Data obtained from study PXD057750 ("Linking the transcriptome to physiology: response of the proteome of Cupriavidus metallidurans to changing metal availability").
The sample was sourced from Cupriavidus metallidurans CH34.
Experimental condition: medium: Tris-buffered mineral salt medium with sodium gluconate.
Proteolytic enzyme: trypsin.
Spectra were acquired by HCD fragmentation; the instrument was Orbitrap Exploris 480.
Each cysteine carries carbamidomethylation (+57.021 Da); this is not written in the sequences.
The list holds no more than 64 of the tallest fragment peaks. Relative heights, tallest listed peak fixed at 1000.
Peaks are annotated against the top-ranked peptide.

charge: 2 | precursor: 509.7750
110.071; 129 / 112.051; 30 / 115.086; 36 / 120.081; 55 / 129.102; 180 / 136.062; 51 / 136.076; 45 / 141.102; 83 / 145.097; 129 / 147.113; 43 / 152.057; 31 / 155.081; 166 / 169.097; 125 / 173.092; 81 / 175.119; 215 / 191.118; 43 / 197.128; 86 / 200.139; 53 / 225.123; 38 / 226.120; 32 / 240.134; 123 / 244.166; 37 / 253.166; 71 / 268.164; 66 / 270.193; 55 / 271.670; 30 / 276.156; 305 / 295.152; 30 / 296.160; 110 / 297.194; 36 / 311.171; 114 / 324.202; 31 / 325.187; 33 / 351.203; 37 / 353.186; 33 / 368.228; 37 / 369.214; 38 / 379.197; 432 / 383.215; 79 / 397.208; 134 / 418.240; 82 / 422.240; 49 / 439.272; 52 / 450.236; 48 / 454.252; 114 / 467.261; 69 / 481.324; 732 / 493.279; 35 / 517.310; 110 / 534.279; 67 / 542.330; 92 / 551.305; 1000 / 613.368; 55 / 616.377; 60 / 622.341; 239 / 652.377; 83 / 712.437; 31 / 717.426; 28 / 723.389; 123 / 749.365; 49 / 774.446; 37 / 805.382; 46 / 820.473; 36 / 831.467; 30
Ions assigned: 175.119 y_1, 383.215 y_3, 454.252 y_4, 551.305 y_5, 276.156 y_5(2+), 622.341 y_6, 723.389 y_7, 225.123 b_2, 296.160 b_3, 397.208 b_4, 295.152 y_2-17, 534.279 y_5-17, 379.197 b_4-18, 450.236 b_5-18, 197.128 a_2, 268.164 a_3, 369.214 a_4, 141.102 AP-28 internal, 145.097 AT-28 internal, 155.081 AT-18 internal, 169.097 AP internal, 173.092 AT internal, 240.134 APA internal, 311.171 APAA internal, 110.071 imm(H)
Match: (pyro)-QLATAPAAHR (prob. 99%)
Mods: cyclisation to pyroglutamate on the N-terminus; Chemical formula: C44H71N15O13; Mass error: -0.1 ppm; Bonds covered: 7 of 9; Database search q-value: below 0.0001; Taxon: Cupriavidus metallidurans; Neutral mass: 1017.535 Da; Stretches of unproven order: Q1-L2, A8-H9